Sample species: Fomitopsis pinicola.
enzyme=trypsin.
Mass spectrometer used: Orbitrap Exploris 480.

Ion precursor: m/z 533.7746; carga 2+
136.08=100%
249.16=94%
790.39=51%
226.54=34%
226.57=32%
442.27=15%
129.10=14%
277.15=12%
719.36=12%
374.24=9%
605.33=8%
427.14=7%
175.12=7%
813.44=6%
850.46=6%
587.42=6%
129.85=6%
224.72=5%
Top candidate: YIADETNLK
Chance of being right: 90%
Close rivals: none close
Mods: none
Molecular formula: C47H75N11O17
Calculated mass: 1065.5342 Da
Error: +0.4 ppm
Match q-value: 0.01
Residues whose order the peaks leave open: Y1-I2, D4-T6, N7-K9
Identified fragments:
| m/z | ion |
|---|---|
| 129.10 | y1-18 |
| 136.08 | imm Y |
| 249.16 | a2 |
| 277.15 | b2 |
| 374.24 | y3 |
| 719.36 | y6 |
| 790.39 | y7 |